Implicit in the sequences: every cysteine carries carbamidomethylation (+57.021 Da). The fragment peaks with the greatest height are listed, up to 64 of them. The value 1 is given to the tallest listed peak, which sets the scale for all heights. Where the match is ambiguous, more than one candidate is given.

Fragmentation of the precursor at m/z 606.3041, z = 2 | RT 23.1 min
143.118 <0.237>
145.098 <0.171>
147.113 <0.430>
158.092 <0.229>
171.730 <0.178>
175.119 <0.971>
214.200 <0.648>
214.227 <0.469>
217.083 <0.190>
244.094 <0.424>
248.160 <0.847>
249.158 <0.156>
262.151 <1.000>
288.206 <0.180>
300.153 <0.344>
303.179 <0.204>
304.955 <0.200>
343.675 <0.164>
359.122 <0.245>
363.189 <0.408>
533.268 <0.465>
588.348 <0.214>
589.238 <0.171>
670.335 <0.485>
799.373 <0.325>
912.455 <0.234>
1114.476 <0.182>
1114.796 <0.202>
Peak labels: 158.09 y1-NH3 | 175.12 y1 | 262.15 y2 | 300.15 b3 | 533.27 y5 | 670.34 y6 | 799.37 y7 | 912.46 y8
Top hit: ADILEHGVDSR [0.99]
PTMs: none
Elemental formula: C50H82N16O19
Calculated mass: 1210.5942 Da
Precursor error: -0.5 ppm
Share of listed intensity explained: 41%
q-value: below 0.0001
Neutral mass: 1210.594 Da

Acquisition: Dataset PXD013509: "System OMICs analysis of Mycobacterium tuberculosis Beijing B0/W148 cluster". The sample was prepared from Mycobacterium tuberculosis. The protease here was trypsin. Instrument: Q Exactive.